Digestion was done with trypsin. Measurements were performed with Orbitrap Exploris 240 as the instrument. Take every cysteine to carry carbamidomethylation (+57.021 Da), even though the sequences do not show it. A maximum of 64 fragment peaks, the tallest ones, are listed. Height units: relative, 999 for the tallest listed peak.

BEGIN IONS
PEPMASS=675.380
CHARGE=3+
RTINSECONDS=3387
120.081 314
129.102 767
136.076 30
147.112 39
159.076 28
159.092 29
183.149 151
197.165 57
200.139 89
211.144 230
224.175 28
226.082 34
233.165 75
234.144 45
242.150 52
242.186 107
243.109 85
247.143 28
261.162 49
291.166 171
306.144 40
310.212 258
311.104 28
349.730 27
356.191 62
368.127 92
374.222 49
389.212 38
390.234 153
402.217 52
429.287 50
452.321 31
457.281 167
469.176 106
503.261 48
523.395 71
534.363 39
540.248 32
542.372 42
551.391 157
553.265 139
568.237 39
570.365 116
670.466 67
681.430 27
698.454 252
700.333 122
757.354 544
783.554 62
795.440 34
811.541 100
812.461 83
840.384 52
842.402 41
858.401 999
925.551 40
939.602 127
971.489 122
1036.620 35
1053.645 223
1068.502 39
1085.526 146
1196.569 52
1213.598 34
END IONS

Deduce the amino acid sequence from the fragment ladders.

The precursor sits at m/z 675.380 with charge 3+, so the neutral mass is 2023.118 Da.

Take water plus a proton (19.018) as the start and read the y series from the C-terminus:
y1 147.112: +128.094 = K
y2 234.144: +87.032 = S
y3 291.166: +57.022 = G
y4 390.234: +99.068 = V
y5 553.265: +163.031 = M(+31.99)
y6 700.333: +147.068 = F
y7 757.354: +57.021 = G
y8 858.401: +101.047 = T
y9 971.489: +113.088 = L/I
y10 1085.526: +114.037 = N
Intact peptide (MH+) less the final y ion: 938.60 = an unassigned stretch

We read the b series from the N-terminus, starting from a proton (1.007):
b2 242.186: +241.179 = possibly K + L/I
b4 452.321: +210.135 = possibly L/I + P
b5 551.391: +99.070 = V
b6 698.454: +147.063 = F
b7 811.541: +113.087 = L/I
b8 939.602: +128.061 = Q
b9 1053.645: +114.043 = N

So far the sequence reads (241.179 Da)(210.135 Da)VFLQNLTGFM(diox)VGSK, with masses in place of the unread parts. Each L may be isoleucine.

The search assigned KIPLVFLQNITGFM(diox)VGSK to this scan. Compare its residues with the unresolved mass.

KI accounts for the 241.179 gap (calc. 241.179).
PL accounts for the 210.135 gap (calc. 210.137).
Calculated mass 2023.118 Da; observed 2023.118 Da.

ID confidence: very likely, 90%
Marked peaks:
m/z 147.112: y(1)
m/z 234.144: y(2)
m/z 291.166: y(3)
m/z 390.234: y(4)
m/z 553.265: y(5)
m/z 700.333: y(6)
m/z 757.354: y(7)
m/z 858.401: y(8)
m/z 971.489: y(9)
m/z 1085.526: y(10)
m/z 242.186: b(2)
m/z 452.321: b(4)
m/z 551.391: b(5)
m/z 698.454: b(6)
m/z 349.730: b(6) 2+
m/z 811.541: b(7)
m/z 939.602: b(8)
m/z 1053.645: b(9)
m/z 129.102: y(1)-H2O
m/z 840.384: y(8)-H2O
m/z 1068.502: y(10)-NH3
m/z 1196.569: y(11)-NH3
m/z 224.175: b(2)-H2O
m/z 534.363: b(5)-NH3
m/z 681.430: b(6)-NH3
m/z 1036.620: b(9)-NH3
m/z 523.395: a(5)
m/z 670.466: a(6)
m/z 159.076: internal TG
m/z 183.149: internal IP-CO
m/z 211.144: internal IP
m/z 233.165: internal FL-CO
m/z 242.150: internal LQ
m/z 243.109: internal QN
m/z 247.143: internal VF
m/z 261.162: internal FL
m/z 306.144: internal TGF
m/z 310.212: internal PLV
m/z 311.104: internal FM(diox)
m/z 356.191: internal LQN
m/z 368.127: internal GFM(diox)
m/z 457.281: internal PLVF
m/z 469.176: internal TGFM(diox)
m/z 503.261: internal FLQN
m/z 570.365: internal PLVFL
m/z 120.081: imm. F